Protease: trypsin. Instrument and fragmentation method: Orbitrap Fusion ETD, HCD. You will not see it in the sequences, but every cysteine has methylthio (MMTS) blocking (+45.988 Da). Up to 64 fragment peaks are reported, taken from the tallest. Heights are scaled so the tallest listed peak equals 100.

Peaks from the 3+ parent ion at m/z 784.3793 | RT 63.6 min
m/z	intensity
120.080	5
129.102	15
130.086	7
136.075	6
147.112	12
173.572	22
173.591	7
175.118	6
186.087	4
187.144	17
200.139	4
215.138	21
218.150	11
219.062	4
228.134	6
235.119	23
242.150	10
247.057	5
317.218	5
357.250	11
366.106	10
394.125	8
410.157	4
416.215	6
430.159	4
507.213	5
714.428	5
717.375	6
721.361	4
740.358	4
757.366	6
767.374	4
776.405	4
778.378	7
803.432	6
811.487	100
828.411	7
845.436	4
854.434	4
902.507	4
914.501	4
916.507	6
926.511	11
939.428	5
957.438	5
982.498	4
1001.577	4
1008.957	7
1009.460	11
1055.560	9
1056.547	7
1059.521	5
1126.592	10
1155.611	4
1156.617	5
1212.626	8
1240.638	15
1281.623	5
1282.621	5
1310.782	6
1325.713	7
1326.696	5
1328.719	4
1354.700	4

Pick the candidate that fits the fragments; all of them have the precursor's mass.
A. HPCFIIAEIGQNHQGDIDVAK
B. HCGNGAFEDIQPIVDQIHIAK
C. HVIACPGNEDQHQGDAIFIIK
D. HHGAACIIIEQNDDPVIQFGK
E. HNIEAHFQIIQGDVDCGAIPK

Option A.

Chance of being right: 0.99
Peak labels:
147.112 → y1
218.150 → y2
317.218 → y3
717.375 → y7
845.436 → y8
982.498 → y9
1281.623 → y12
854.434 → y16++
235.119 → b2
957.438 → b8
129.102 → y1-H2O
130.086 → y1-NH3
200.139 → y2-H2O
828.411 → y8-NH3
366.106 → b3-H2O
939.428 → b8-H2O
1008.957 → b18-H2O++
1009.460 → b18-NH3++
778.378 → precursor-H2O+++
394.125 → internal PCF
410.157 → internal CFI
507.213 → internal PCFI
120.080 → imm F
1282.621 → y12 isotope